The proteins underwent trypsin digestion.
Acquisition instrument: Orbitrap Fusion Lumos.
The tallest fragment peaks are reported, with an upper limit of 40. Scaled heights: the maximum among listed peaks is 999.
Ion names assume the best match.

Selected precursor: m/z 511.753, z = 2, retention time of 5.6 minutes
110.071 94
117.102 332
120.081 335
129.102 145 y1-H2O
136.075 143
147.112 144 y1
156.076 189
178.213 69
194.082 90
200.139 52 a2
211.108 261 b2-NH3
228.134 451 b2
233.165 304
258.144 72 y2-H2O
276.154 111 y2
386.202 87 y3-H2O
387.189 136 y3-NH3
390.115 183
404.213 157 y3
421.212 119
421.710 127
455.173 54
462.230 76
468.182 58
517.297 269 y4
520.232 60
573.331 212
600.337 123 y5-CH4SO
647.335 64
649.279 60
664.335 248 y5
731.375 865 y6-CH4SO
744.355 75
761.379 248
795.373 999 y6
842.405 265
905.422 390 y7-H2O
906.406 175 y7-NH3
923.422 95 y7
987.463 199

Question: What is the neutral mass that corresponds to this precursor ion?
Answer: 1021.491 Da, obtained as 2 × (m/z − 1.00728).

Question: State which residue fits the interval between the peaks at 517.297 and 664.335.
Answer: Gap 147.038: methionine (M) with oxidation, residue mass 147.035.

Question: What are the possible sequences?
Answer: VQMM[Oxidation]LQEK
P(correct): 98%

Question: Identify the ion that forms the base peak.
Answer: At m/z 795.373 the ion is y6, which denotes the last 6 residues (MMLQEK), charge 1+.

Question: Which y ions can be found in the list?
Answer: y1, y2, y3, y4, y5, y6 and y7.

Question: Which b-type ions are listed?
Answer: b2.